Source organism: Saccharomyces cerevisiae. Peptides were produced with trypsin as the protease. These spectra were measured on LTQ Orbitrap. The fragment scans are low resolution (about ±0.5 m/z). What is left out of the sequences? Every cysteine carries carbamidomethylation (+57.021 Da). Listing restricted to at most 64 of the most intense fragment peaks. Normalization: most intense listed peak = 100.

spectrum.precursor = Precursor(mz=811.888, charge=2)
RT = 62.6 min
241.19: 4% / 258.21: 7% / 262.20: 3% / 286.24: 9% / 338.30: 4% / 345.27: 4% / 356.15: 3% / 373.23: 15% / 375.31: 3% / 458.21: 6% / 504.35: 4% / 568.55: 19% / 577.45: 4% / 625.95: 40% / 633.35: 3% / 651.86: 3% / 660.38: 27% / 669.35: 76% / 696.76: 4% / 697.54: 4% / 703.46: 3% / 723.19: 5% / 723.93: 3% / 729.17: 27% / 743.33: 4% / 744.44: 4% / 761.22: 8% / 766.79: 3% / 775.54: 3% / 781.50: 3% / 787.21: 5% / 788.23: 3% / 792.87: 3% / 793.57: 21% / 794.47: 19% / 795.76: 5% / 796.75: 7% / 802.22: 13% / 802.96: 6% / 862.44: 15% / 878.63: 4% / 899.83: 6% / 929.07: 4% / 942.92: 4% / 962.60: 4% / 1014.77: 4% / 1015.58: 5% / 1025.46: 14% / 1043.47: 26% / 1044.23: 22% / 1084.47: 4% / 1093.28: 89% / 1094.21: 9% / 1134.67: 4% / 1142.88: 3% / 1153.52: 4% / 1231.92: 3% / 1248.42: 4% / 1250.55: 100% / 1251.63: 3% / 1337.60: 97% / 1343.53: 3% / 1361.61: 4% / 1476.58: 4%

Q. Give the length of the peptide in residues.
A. Residue count: 13.

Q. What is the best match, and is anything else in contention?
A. WVSPQYTQEEIDK, firm, 99%

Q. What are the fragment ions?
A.
| m/z | ion |
|---|---|
| 258.21 | a2+ |
| 262.20 | y2+ |
| 286.24 | b2+ |
| 345.27 | a3+ |
| 356.15 | b3-NH3+ |
| 373.23 | b3+ |
| 375.31 | y3+ |
| 504.35 | y4+ |
| 568.55 | y9-H2O++ |
| 577.45 | y9++ |
| 625.95 | y10++ |
| 633.35 | y5+ |
| 660.38 | y11-H2O++ |
| 669.35 | y11++ |
| 802.96 | parent-H2O++ |
| 862.44 | y7+ or b7+ |
| 1025.46 | y8+ |
| 1153.52 | y9+ |
| 1248.42 | b10+ |
| 1250.55 | y10+ |
| 1251.63 | y10+ isotope |
| 1337.60 | y11+ |
| 1343.53 | b11-H2O+ |
| 1361.61 | b11+ |
| 1476.58 | b12+ |